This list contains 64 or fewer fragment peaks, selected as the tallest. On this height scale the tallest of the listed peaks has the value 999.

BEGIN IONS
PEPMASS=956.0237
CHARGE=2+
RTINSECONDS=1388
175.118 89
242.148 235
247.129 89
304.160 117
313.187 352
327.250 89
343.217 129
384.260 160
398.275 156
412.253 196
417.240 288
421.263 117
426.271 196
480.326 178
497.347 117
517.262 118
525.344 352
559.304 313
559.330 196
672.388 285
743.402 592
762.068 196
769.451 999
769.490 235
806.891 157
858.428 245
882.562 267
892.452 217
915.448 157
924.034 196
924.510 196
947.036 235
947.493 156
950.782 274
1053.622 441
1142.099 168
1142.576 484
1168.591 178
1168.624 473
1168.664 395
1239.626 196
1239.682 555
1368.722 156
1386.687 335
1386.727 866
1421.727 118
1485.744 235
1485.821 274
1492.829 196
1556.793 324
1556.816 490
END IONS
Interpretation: LGAIAVM[+15.9949]ADGNLPIAAIER, 99%
Modified residues: oxidation on M7; Monoisotopic mass: 1910.0295 Da; Error: +1.7 ppm; Backbone bonds with an ion: 15 of 18; Neutral mass: 1910.033 Da; Order taken from the database: L1-A3
Peak annotations:
ion	m/z
y(1)	175.118
b(3)	242.148
y(2)	304.160
internal-GAIA	313.187
a(5)	398.275
y(3)	417.240
b(5)	426.271
a(6)	497.347
b(6)	525.344
y(5)	559.330
b(7)	672.388
b(8)	743.402
y(7)	769.451
b(9)	858.428
y(8)	882.562
b(10)	915.448
precursor-H2O++	947.036
precursor-NH3++	947.493
y(10)	1053.622
b(12)	1142.576
y(11)	1168.624
b(13)	1239.626
y(12)	1239.682
y(13)-H2O	1368.722
y(13)	1386.687
y(14)	1485.744
y(15)	1556.816

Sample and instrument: Sample conditions: organism: Mycobacterium bovis BCG; medium: Sauton medium; extract: SDS-PAGE gel band, in-gel trypsin digest. Peptides were generated by digestion with trypsin. The measurements were made on TripleTOF 5600.